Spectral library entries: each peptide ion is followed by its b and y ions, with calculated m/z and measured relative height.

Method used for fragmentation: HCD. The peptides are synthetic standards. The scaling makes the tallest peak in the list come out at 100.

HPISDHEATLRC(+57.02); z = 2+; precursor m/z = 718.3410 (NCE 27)
mass:179.05 | i:7 | ann:y1+; mass:235.12 | i:28 | ann:b2+; mass:348.20 | i:6 | ann:b3+
mass:544.74 | i:3 | ann:y9++; mass:550.26 | i:6 | ann:b5+; mass:601.29 | i:6 | ann:y10++
mass:620.32 | i:6 | ann:y5+; mass:629.32 | i:8 | ann:b11++; mass:649.81 | i:100 | ann:y11++
mass:749.36 | i:3 | ann:y6+; mass:886.42 | i:15 | ann:y7+; mass:1001.45 | i:6 | ann:y8+
mass:1088.48 | i:16 | ann:y9+; mass:1101.53 | i:3 | ann:b10+; mass:1201.56 | i:20 | ann:y10+
mass:1298.62 | i:10 | ann:y11+

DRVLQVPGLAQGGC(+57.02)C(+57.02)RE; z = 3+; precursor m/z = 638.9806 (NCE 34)
mass:148.06 | i:18 | ann:y1+; mass:272.14 | i:3 | ann:b2+; mass:304.16 | i:6 | ann:y2+
mass:306.68 | i:9 | ann:b5++; mass:312.62 | i:2 | ann:y4++; mass:341.13 | i:2 | ann:y5++
mass:356.21 | i:6 | ann:b6++; mass:369.64 | i:1 | ann:y6++; mass:371.20 | i:4 | ann:b3+
mass:404.74 | i:2 | ann:b7++; mass:433.25 | i:5 | ann:b8++; mass:433.67 | i:3 | ann:y7++
mass:464.19 | i:11 | ann:y3+; mass:484.29 | i:12 | ann:b4+; mass:489.79 | i:2 | ann:b9++
mass:525.31 | i:4 | ann:b10++; mass:602.76 | i:21 | ann:y11++; mass:612.35 | i:52 | ann:b5+
mass:624.22 | i:7 | ann:y4+; mass:652.30 | i:2 | ann:y12++; mass:681.24 | i:24 | ann:y5+
mass:711.41 | i:80 | ann:b6+; mass:738.27 | i:100 | ann:y6+; mass:865.49 | i:57 | ann:b8+
mass:866.32 | i:45 | ann:y7+; mass:937.36 | i:36 | ann:y8+; mass:978.57 | i:21 | ann:b9+
mass:1049.61 | i:18 | ann:b10+; mass:1107.47 | i:9 | ann:y10+; mass:1177.67 | i:2 | ann:b11+
mass:1204.52 | i:15 | ann:y11+

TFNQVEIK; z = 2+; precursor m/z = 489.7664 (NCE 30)
mass:147.11 | i:48 | ann:y1+; mass:249.12 | i:22 | ann:b2+; mass:260.20 | i:13 | ann:y2+
mass:389.24 | i:9 | ann:y3+; mass:439.24 | i:3 | ann:y7++; mass:488.31 | i:18 | ann:y4+
mass:491.22 | i:3 | ann:b4+; mass:616.37 | i:14 | ann:y5+; mass:730.41 | i:100 | ann:y6+
mass:877.48 | i:8 | ann:y7+

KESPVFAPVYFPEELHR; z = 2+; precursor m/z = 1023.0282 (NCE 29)
mass:175.12 | i:19 | ann:y1+; mass:258.14 | i:8 | ann:b2+; mass:312.18 | i:4 | ann:y2+
mass:345.18 | i:19 | ann:b3+; mass:425.26 | i:8 | ann:y3+; mass:442.23 | i:3 | ann:b4+
mass:541.30 | i:15 | ann:b5+; mass:554.30 | i:7 | ann:y4+; mass:643.83 | i:4 | ann:y10++
mass:688.37 | i:18 | ann:b6+; mass:759.40 | i:56 | ann:b7+; mass:780.40 | i:29 | ann:y6+
mass:850.94 | i:4 | ann:y14++; mass:856.46 | i:3 | ann:b8+; mass:894.46 | i:6 | ann:y15++
mass:927.47 | i:19 | ann:y7+; mass:955.52 | i:5 | ann:b9+; mass:958.98 | i:3 | ann:y16++
mass:1090.53 | i:18 | ann:y8+; mass:1189.60 | i:5 | ann:y9+; mass:1265.66 | i:6 | ann:b11+
mass:1286.65 | i:100 | ann:y10+; mass:1357.69 | i:25 | ann:y11+; mass:1504.76 | i:11 | ann:y12+

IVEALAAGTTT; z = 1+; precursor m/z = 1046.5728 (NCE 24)
mass:213.16 | i:3 | ann:b2+; mass:342.20 | i:5 | ann:b3+; mass:413.24 | i:36 | ann:b4+
mass:450.22 | i:8 | ann:y5+; mass:521.26 | i:30 | ann:y6+; mass:526.32 | i:42 | ann:b5+
mass:597.36 | i:100 | ann:b6+; mass:634.34 | i:12 | ann:y7+; mass:668.40 | i:94 | ann:b7+
mass:705.38 | i:6 | ann:y8+; mass:725.42 | i:46 | ann:b8+; mass:826.47 | i:44 | ann:b9+
mass:834.42 | i:5 | ann:y9+; mass:927.51 | i:8 | ann:b10+

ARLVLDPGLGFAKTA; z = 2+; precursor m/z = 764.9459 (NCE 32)
mass:191.10 | i:4 | ann:y2+; mass:228.15 | i:3 | ann:b2+; mass:319.20 | i:13 | ann:y3+
mass:390.23 | i:4 | ann:y4+; mass:411.75 | i:2 | ann:b8++; mass:440.30 | i:3 | ann:b4+
mass:468.29 | i:3 | ann:b9++; mass:496.80 | i:10 | ann:b10++; mass:537.30 | i:1 | ann:y5+
mass:553.38 | i:6 | ann:b5+; mass:570.33 | i:2 | ann:b11++; mass:594.32 | i:3 | ann:y6+
mass:605.85 | i:1 | ann:b12++; mass:651.38 | i:1 | ann:y13++; mass:668.41 | i:100 | ann:b6+
mass:720.42 | i:19 | ann:b14++; mass:729.43 | i:2 | ann:y14++; mass:765.46 | i:22 | ann:b7+
mass:822.48 | i:9 | ann:b8+; mass:861.48 | i:24 | ann:y9+; mass:935.57 | i:8 | ann:b9+
mass:992.59 | i:19 | ann:b10+; mass:1139.66 | i:12 | ann:b11+; mass:1210.69 | i:20 | ann:b12+
mass:1338.79 | i:2 | ann:b13+

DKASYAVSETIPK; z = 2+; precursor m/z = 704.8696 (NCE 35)
mass:147.11 | i:13 | ann:y1+; mass:244.13 | i:16 | ann:b2+; mass:244.17 | i:100 | ann:y2+
mass:315.17 | i:21 | ann:b3+; mass:357.25 | i:6 | ann:y3+; mass:402.20 | i:6 | ann:b4+
mass:458.30 | i:5 | ann:y4+; mass:565.26 | i:4 | ann:b5+; mass:583.31 | i:3 | ann:y11++
mass:587.34 | i:3 | ann:y5+; mass:636.30 | i:6 | ann:b6+; mass:647.36 | i:1 | ann:y12++
mass:674.37 | i:8 | ann:y6+; mass:735.37 | i:8 | ann:b7+; mass:773.44 | i:5 | ann:y7+
mass:822.40 | i:2 | ann:b8+; mass:844.48 | i:9 | ann:y8+; mass:951.44 | i:2 | ann:b9+
mass:1007.54 | i:5 | ann:y9+; mass:1052.49 | i:4 | ann:b10+; mass:1094.57 | i:10 | ann:y10+
mass:1165.61 | i:9 | ann:y11+